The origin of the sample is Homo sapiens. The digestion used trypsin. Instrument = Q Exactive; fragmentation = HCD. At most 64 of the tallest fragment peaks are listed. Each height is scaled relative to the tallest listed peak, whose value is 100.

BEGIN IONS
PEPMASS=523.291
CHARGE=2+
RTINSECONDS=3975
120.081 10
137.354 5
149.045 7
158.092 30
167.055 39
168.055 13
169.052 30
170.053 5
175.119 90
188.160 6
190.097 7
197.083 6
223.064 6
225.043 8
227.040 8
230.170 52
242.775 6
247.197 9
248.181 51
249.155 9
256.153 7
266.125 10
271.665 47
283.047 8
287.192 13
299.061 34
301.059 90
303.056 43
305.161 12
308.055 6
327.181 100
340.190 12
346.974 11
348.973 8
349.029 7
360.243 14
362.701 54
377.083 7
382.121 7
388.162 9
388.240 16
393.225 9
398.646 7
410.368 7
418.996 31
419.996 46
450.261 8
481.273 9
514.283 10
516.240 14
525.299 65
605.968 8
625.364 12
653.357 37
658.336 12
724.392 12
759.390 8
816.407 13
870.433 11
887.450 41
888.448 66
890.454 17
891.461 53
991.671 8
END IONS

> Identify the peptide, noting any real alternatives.
- (+229.16)-GTHQAFR, 0.98

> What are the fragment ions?
120.08 (F immonium), 158.09 (y1-NH3), 175.12 (y1), 230.17 (tag ion), 287.19 (b1), 305.16 (y2-NH3), 327.18 (b4++), 360.24 (a2), 362.70 (b5++), 388.24 (b2), 393.23 (y3), 514.28 (precursor-H2O++), 525.30 (b3), 625.36 (a4), 653.36 (b4), 658.34 (y5), 724.39 (b5), 759.39 (y6)

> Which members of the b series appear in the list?
b1, b2, b3, b4 and b5.